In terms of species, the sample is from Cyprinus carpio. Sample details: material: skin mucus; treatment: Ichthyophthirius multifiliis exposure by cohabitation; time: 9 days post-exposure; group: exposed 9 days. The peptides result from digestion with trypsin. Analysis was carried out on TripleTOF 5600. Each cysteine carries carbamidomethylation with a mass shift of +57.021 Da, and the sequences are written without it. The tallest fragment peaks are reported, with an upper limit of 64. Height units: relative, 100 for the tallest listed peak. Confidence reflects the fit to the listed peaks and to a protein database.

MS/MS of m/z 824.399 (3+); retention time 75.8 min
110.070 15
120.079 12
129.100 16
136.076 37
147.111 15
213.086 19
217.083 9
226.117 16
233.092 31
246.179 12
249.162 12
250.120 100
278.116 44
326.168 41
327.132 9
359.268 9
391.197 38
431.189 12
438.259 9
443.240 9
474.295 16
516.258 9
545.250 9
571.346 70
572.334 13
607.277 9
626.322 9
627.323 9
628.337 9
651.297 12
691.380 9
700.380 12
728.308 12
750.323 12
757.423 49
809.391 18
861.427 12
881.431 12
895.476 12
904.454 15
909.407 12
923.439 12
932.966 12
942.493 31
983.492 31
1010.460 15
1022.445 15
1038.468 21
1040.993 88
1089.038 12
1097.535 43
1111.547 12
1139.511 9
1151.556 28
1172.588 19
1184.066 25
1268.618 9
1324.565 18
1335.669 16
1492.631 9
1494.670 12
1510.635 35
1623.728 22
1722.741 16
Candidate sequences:
- NYIDMIERTYETGQGEPDLVK [99%]
Mods: none | Theoretical neutral mass: 2470.1686 Da | Share of listed intensity explained: 52% | Cleavages seen: 15 of 20 | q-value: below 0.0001 | Neutral mass: 2470.175 Da | Residues whose order the peaks leave open: N1-Y2, M5-I6, E7-T9, E11-T12
Fragment annotation: 136.076 imm Y, 147.111 y1+, 213.086 int. PD, 246.179 y2+, 250.120 a2+, 278.116 b2+, 359.268 y3+, 391.197 b3+, 443.240 y8++, 474.295 y4+, 571.346 y5+, 700.380 y6+, 757.423 y7+, 861.427 y15++, 942.493 y9+, 983.492 y17++, 1040.993 y18++, 1089.038 y19-NH3++, 1097.535 y19++, 1172.588 y11+, 1335.669 y12+